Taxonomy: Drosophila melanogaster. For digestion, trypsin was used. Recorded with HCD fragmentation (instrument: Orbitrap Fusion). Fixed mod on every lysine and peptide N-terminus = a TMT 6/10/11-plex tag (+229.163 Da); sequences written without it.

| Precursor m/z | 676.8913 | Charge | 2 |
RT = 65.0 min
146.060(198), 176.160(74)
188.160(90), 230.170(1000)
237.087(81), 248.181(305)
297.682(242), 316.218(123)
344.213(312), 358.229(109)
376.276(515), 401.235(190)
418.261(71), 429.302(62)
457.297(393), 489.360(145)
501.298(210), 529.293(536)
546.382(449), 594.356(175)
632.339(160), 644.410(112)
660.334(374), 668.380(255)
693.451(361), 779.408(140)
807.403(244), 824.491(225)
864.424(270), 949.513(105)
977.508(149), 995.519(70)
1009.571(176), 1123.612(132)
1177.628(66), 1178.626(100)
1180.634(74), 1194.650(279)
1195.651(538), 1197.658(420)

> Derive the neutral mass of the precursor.
Mass (neutral) 1351.768 Da, computed as (m/z − 1.00728) × 2.

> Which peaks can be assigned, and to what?
y1 +K 376.28
y2 +L 489.36
y3 +G 546.38
y4 +F 693.45
y5 +M 824.49
y7 +GQ 1009.57
b1 +N 344.21
b2 +G 401.24
b3 +Q 529.29
b4 +M 660.33
b5 +F 807.40
b6 +G 864.42
b7 +L 977.51
a1 316.22
a3 501.30
a4 632.34
a5 779.41
a7 949.51
prec-17^2 668.38
tag ion 230.17

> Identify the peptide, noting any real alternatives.
NGQMFGLK (prob. 0.99)

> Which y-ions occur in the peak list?
y1, y2, y3, y4, y5 and y7.

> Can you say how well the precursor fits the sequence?
Expected m/z 676.8917; deviation -0.5 ppm.

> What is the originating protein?
Papilin (Ppn, Q868Z9), residues 2655 to 2662.